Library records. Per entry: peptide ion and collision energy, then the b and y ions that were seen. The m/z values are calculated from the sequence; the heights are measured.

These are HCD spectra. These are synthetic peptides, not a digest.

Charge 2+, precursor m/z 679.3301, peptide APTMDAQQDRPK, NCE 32
643.812   100 <y11++>
957.475   79 <y8+>
1189.563   78 <y10+>
842.448   65 <y7+>
1088.515   65 <y9+>
400.267   44 <y3+>
169.097   37 <b2+>
270.145   33 <b3+>
643.352   31 <y5+>
147.113   27 <y1+>
771.411   25 <y6+>
595.285   24 <y10++>
544.761   17 <y9++>
516.212   15 <b5+>
1114.495   15 <b10+>

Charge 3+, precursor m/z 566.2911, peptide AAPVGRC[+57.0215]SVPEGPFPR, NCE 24
400.208   100 <y7++>
799.410   66 <y7+>
777.896   58 <y14++>
898.456   26 <b9+>
573.314   18 <y5+>
679.835   18 <y12++>
449.732   12 <b9++>
729.370   10 <y13++>
143.081   8 <b2+>
516.293   8 <y4+>
702.357   8 <y6+>
258.650   2 <y4++>

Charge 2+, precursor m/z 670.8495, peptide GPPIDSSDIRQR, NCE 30
431.230   100 <y7++>
572.363   54 <y4+>
155.081   31 <b2+>
593.812   31 <y10++>
769.336   31 <b8+>
175.119   23 <y1+>
480.245   23 <b5+>
861.454   23 <y7+>
1186.617   23 <y10+>
252.134   15 <b3+>
642.339   15 <y11++>
1166.580   8 <b11+>

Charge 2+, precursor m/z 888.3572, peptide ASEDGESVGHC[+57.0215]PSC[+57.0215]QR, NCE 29
1001.404   100 <y8+>
647.293   92 <y5+>
807.324   65 <y6+>
687.288   54 <y12++>
944.383   31 <y7+>
1187.504   31 <y10+>
744.801   23 <y13++>
1129.422   23 <b11+>
594.256   19 <y10++>
969.391   19 <b10+>
1100.472   19 <y9+>
175.119   12 <y1+>
809.323   12 <y14++>
852.839   12 <y15++>
501.206   8 <y8++>
303.178   4 <y2+>
550.740   4 <y9++>
589.210   4 <b6+>
658.777   4 <y11++>
1373.568   4 <y12+>
1488.595   4 <y13+>

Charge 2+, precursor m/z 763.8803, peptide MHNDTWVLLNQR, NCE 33
269.107   100 <b2+>
1258.654   73 <y10+>
643.389   30 <y5+>
698.360   30 <y11++>
1029.584   28 <y8+>
742.457   27 <y6+>
928.536   26 <y7+>
1144.611   25 <y9+>
530.305   17 <y4+>
417.220   15 <y3+>
383.150   13 <b3+>
498.177   10 <b4+>
175.119   9 <y1+>
599.224   6 <b5+>
303.178   5 <y2+>
785.304   5 <b6+>
884.372   5 <b7+>
997.456   3 <b8+>
1224.583   2 <b10+>
1395.713   2 <y11+>
1110.540   1 <b9+>

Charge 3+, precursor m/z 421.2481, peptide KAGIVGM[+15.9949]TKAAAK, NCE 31
446.750   100 <y9++>
567.321   97 <y12++>
147.113   71 <y1+>
531.802   69 <y11++>
793.424   63 <y8+>
360.224   54 <y4+>
397.215   49 <y8++>
589.367   40 <y6+>
370.245   34 <b4+>
218.150   31 <y2+>
526.335   31 <b6+>
892.492   29 <y9+>
200.139   23 <b2+>
488.319   23 <y5+>
289.187   17 <y3+>
522.797   17 <b11++>
469.313   14 <b5+>
503.292   14 <y10++>
558.316   14 <b12++>
295.187   11 <y6++>
368.705   11 <y7++>
487.279   9 <b10++>
736.402   9 <y7+>
774.418   9 <b8+>
244.663   6 <y5++>
257.161   6 <b3+>
673.370   6 <b7+>

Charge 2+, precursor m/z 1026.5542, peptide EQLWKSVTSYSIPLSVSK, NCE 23
630.382   100 <y6+>
1367.742   38 <y13+>
1422.726   31 <b12+>
1181.641   30 <y11+>
371.193   19 <b3+>
841.462   19 <y15++>
557.272   17 <b4+>
1495.837   17 <y14+>
830.498   16 <y8+>
1080.594   14 <y10+>
871.467   13 <b7+>
898.004   13 <y16++>
234.145   12 <y2+>
420.245   11 <y4+>
993.562   11 <y9+>
962.033   10 <y17++>
1280.710   9 <y12+>
258.108   8 <b2+>
972.515   8 <b8+>
743.466   7 <y7+>
748.422   7 <y14++>
772.399   7 <b6+>
333.213   6 <y3+>
685.367   6 <b5+>
1222.610   6 <b10+>
1681.916   6 <y15+>
1059.547   4 <b9+>
1309.642   4 <b11+>
147.113   3 <y1+>
1632.863   3 <b14+>
1818.964   3 <b16+>
953.501   2 <b17++>
1795.000   2 <y16+>
533.329   1 <y5+>
711.867   1 <b12++>

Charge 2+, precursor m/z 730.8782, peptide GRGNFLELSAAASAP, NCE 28
187.108   100 <y2+>
1274.649   33 <b13+>
487.756   5 <b9++>
774.389   5 <b7+>
887.473   5 <b8+>
558.793   4 <b11++>
1116.580   4 <b11+>
444.240   3 <b8++>
523.275   3 <b10++>
645.347   3 <b6+>
974.505   3 <b9+>
1045.542   3 <b10+>
594.312   1 <b12++>

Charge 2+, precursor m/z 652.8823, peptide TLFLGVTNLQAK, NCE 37
215.139   100 <b2+>
830.473   59 <y8+>
674.383   32 <y6+>
362.207   25 <b3+>
346.208   19 <y3+>
943.557   19 <y9+>
218.150   14 <y2+>
459.293   14 <y4+>
1090.625   13 <y10+>
573.336   12 <y5+>
773.452   8 <y7+>
147.113   6 <y1+>

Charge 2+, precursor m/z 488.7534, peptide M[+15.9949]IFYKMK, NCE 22
716.380   100 <y5+>
261.127   37 <b2+>
569.312   22 <y4+>
147.113   17 <y1+>
408.195   16 <b3+>
278.153   10 <y2+>
830.394   10 <b6+>
829.464   9 <y6+>
406.248   6 <y3+>
571.258   4 <b4+>
699.353   4 <b5+>

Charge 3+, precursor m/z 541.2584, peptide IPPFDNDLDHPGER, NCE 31
706.315   100 <y12++>
458.236   57 <y4+>
595.295   25 <y5+>
657.789   21 <y11++>
211.144   16 <b2+>
754.842   15 <y13++>
584.255   12 <y10++>
526.741   10 <y9++>
298.151   9 <y5++>
710.322   9 <y6+>
1167.503   9 <y10+>
175.119   7 <y1+>
229.622   7 <y4++>
823.406   7 <y7+>
412.206   6 <y7++>
1052.476   6 <y9+>
361.183   3 <y3+>
938.433   3 <y8+>
1314.571   3 <y11+>
799.362   1 <b7+>

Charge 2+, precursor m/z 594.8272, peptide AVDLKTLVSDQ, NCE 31
147.076   100 <y1+>
1018.542   48 <y9+>
262.103   47 <y2+>
286.140   46 <b3+>
171.113   39 <b2+>
349.135   37 <y3+>
840.519   29 <b8+>
741.451   19 <b7+>
790.430   17 <y7+>
399.224   15 <b4+>
448.204   12 <y4+>
628.366   12 <b6+>
1042.578   12 <b10+>
903.515   11 <y8+>
371.229   10 <b7++>
527.319   8 <b5+>
927.551   6 <b9+>
662.336   4 <y6+>
561.288   3 <y5+>
559.309   1 <y10++>